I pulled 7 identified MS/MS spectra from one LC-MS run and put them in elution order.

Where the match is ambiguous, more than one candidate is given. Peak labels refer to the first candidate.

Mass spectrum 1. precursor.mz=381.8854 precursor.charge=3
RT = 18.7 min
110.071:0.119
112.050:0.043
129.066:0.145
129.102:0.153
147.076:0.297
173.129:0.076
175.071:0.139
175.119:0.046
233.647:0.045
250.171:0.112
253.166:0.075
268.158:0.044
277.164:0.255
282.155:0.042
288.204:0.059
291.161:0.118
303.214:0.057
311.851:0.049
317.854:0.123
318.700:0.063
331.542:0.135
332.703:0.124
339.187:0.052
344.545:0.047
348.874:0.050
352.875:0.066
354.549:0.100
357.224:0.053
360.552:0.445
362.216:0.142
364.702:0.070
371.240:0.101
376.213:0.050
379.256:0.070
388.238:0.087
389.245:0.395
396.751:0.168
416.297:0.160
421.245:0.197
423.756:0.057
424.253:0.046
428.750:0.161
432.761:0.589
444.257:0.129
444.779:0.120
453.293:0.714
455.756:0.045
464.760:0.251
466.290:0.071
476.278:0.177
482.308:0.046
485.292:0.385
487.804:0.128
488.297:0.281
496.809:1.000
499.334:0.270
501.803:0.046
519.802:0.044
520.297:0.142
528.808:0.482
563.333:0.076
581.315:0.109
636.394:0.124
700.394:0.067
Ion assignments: 303.214 = y2, 416.297 = y3, 563.333 = y4, 700.394 = y5, 428.750 = y6++, 485.292 = y7++, 528.808 = y8++, 352.875 = y8+++, 175.071 = b2, 444.257 = b4, 581.315 = b5, 291.161 = b5++, 129.102 = y1-H2O, 499.334 = y4-CH4SO, 636.394 = y5-CH4SO, 396.751 = y6-CH4SO++, 453.293 = y7-CH4SO++, 496.809 = y8-CH4SO++, 519.802 = y8-H2O++, 520.297 = y8-NH3++, 282.155 = b5-H2O++, 147.076 = a2, 360.552 = p-CH4SO+++, 376.213 = p-NH3+++, 357.224 = int. SIR, 110.071 = imm. H
Likeliest peptide: SSIRHM(ox)IRK
Estimated confidence: high, 99%

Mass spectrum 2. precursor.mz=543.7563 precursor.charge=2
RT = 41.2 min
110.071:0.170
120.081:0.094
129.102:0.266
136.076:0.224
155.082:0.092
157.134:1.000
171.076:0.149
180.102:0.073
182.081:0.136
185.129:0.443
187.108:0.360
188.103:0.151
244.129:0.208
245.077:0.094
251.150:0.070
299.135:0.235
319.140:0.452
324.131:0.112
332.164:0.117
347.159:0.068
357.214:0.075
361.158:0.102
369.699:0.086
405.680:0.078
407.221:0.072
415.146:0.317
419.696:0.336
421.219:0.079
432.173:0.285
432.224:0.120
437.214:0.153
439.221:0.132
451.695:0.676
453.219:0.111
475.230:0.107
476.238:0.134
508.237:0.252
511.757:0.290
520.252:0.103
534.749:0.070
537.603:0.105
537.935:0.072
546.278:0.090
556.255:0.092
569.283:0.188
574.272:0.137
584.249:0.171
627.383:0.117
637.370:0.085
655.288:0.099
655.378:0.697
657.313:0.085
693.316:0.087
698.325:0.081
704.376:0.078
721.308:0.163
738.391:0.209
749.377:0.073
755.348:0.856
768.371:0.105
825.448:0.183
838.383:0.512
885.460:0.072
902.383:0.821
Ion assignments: 182.081 = y1, 319.140 = y2, 432.224 = y3, 569.283 = y4, 698.325 = y5, 755.348 = y6, 902.383 = y7, 451.695 = y7++, 508.237 = y8++, 185.129 = b2, 332.164 = b3, 655.288 = b6, 768.371 = b7, 453.219 = b8++, 838.383 = y7-CH4SO, 419.696 = y7-CH4SO++, 476.238 = y8-CH4SO++, 704.376 = b7-CH4SO, 157.134 = a2, 511.757 = p-CH4SO++, 534.749 = p-H2O++, 251.150 = int. HI, 324.131 = int. GEH, 437.214 = int. GEHI, 110.071 = imm. H, 136.076 = imm. Y
Likeliest peptide: ALM(ox)GEHIHY
Estimated confidence: high, 99%

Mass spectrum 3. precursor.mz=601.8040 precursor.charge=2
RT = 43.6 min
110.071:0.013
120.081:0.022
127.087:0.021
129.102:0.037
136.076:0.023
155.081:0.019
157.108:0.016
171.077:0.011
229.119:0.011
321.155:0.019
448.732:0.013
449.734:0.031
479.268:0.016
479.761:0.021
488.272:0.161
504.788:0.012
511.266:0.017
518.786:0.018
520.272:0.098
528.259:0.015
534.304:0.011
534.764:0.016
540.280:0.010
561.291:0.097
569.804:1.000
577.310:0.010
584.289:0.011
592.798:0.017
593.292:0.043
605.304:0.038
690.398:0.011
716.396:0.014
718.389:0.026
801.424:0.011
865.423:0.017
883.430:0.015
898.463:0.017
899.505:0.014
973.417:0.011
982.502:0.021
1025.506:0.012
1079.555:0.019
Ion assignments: 605.304 = b5, 718.389 = b6, 865.423 = b7, 511.266 = b8++, 321.155 = y2-NH3, 534.304 = y4-CH4SO, 883.430 = y7-CH4SO, 982.502 = y8-CH4SO, 801.424 = b7-CH4SO, 577.310 = a5, 690.398 = a6, 569.804 = p-CH4SO++, 592.798 = p-H2O++, 593.292 = p-NH3++, 136.076 = imm. Y
Likeliest peptide: RVYGELM(ox)RY
Estimated confidence: fairly high, 90%

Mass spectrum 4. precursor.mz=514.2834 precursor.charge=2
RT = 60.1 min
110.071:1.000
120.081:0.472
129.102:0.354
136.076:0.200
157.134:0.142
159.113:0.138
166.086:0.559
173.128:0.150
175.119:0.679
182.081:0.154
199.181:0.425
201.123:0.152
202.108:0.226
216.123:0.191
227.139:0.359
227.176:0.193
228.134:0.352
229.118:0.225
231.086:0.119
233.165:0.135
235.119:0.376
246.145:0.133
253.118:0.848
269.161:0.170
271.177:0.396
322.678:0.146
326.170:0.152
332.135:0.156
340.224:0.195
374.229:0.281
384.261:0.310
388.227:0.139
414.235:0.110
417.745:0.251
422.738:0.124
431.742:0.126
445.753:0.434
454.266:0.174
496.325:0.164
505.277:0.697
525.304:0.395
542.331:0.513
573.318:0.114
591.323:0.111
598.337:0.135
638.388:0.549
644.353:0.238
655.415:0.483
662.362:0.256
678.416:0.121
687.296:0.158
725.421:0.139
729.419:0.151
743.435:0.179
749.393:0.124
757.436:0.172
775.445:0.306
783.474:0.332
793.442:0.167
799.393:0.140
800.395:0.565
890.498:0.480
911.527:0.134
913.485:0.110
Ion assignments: 166.086 = y1, 253.118 = y2, 678.416 = y6, 793.442 = y7, 890.498 = y8, 445.753 = y8++, 235.119 = b2, 591.323 = b5, 662.362 = b6, 775.445 = b7, 388.227 = b7++, 431.742 = b8++, 332.135 = b3-H2O, 573.318 = b5-H2O, 644.353 = b6-H2O, 322.678 = b6-H2O++, 757.436 = b7-H2O, 422.738 = b8-H2O++, 505.277 = p-H2O++, 326.170 = int. PDI, 454.266 = int. PDIK, 525.304 = int. PDIKA, 638.388 = int. PDIKAI, 110.071 = imm. H, 120.081 = imm. F
Likeliest peptide: HPDIKAISF
Estimated confidence: high, 99%
Likely also present: KLSNVLQQV, 2+, precursor 514.81. Ions: 246.145 = y2, 542.331 = b5, 655.415 = b6, 783.474 = b7, 911.527 = b8

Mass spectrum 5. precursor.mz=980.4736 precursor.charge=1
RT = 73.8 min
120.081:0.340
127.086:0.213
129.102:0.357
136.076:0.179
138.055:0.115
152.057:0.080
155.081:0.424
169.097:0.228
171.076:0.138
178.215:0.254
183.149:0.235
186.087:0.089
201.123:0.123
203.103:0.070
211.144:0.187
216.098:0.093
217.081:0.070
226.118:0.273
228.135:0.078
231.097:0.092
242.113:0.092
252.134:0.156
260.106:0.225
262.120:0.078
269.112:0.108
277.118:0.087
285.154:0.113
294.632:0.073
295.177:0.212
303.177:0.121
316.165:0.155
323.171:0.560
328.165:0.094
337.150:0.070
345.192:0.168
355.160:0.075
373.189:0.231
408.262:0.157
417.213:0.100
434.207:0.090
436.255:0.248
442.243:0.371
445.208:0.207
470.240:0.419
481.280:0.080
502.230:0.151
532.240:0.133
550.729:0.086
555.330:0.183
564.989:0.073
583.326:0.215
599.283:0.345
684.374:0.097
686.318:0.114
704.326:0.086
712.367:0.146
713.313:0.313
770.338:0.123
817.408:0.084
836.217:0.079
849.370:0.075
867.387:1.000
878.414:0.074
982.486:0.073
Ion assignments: 269.112 = y2, 713.313 = y6, 770.338 = y7, 867.387 = y8, 211.144 = b2, 436.255 = b5, 583.326 = b6, 712.367 = b7, 849.370 = y8-H2O, 183.149 = a2, 408.262 = a5, 555.330 = a6, 684.374 = a7, 226.118 = int. GPA, 252.134 = int. PGP, 316.165 = int. PAF, 323.171 = int. PGPA, 373.189 = int. GPAF, 445.208 = int. PAFE, 470.240 = int. PGPAF, 532.240 = int. PAFES, 599.283 = int. PGPAFE, 120.081 = imm. F, 136.076 = imm. Y
Likeliest peptide: LPGPAFESY
Estimated confidence: high, 99%

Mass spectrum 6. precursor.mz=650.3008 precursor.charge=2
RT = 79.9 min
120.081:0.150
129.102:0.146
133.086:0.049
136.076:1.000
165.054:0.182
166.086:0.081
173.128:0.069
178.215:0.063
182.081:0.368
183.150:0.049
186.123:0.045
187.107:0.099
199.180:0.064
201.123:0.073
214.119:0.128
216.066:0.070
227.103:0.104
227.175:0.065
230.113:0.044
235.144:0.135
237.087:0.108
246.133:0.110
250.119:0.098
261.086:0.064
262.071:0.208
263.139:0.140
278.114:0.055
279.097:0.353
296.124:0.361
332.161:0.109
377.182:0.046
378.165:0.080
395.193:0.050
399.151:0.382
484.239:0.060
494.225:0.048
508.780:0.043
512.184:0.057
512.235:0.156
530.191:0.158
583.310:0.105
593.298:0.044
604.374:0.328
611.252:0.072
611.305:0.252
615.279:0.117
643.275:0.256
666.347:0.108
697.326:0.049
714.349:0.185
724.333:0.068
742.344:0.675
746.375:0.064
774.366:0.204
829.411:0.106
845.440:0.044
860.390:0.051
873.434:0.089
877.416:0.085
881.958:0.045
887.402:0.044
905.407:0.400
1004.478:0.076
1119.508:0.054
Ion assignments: 182.081 = y1, 296.124 = y2, 395.193 = y3, 530.191 = b5, 643.275 = b6, 742.344 = b7, 905.407 = b8, 1004.478 = b9, 278.114 = y2-H2O, 279.097 = y2-NH3, 377.182 = y3-H2O, 378.165 = y3-NH3, 512.184 = b5-H2O, 724.333 = b7-H2O, 887.402 = b8-H2O, 615.279 = a6, 714.349 = a7, 877.416 = a8, 186.123 = int. VN-CO, 214.119 = int. VN, 227.103 = int. PE, 235.144 = int. VY-CO, 263.139 = int. VY, 399.151 = int. PEGD, 512.235 = int. PEGDL, 611.305 = int. PEGDLV, 136.076 = imm. Y
Likeliest peptide: MPEGDLVYVNY
Estimated confidence: high, 99%

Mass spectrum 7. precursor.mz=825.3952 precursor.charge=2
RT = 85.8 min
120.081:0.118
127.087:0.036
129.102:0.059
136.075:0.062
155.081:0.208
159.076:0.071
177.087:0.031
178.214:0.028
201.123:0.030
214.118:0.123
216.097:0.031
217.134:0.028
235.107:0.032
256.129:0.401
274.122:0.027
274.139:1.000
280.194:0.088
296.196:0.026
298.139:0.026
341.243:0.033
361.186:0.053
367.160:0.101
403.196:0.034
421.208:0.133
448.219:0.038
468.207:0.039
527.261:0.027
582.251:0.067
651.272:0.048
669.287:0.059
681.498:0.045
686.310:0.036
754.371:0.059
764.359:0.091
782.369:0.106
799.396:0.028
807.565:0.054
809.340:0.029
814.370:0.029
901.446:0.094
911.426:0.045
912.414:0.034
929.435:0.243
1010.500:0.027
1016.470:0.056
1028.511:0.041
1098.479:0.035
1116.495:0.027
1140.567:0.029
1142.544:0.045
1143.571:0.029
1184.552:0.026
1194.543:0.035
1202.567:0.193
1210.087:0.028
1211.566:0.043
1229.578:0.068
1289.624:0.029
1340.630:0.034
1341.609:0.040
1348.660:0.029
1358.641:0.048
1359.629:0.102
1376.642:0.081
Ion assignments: 177.087 = y2, 274.139 = y3, 421.208 = y4, 1202.567 = y12, 214.118 = b2, 361.186 = b3, 448.219 = b4, 814.370 = b8, 1116.495 = b11, 1229.578 = b12, 1376.642 = b13, 159.076 = y2-H2O, 256.129 = y3-H2O, 403.196 = y4-H2O, 1184.552 = y12-H2O, 527.261 = b5-H2O, 1098.479 = b11-H2O, 1211.566 = b12-H2O, 1358.641 = b13-H2O, 1359.629 = b13-NH3, 1348.660 = a13, 127.087 = int. PG-CO, 155.081 = int. PG, 201.123 = int. SL, 216.097 = int. TN, 235.107 = int. FS, 367.160 = int. PPGD, 468.207 = int. PPGDT, 582.251 = int. PPGDTN, 120.081 = imm. F
Likeliest peptide: VNFSPPGDTNSLFPGT
Estimated confidence: high, 99%

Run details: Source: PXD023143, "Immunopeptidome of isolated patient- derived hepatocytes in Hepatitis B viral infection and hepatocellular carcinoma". Organism(s): Homo sapiens. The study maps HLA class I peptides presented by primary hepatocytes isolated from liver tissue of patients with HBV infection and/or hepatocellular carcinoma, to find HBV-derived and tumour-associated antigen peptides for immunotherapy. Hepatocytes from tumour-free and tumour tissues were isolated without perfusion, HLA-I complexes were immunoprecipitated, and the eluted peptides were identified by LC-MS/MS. Sample conditions: extract: HLA-I bound peptides (immunoprecipitation). Sample preparation did not include digestion with a protease. Which instrument and fragmentation? Orbitrap Fusion Lumos and HCD.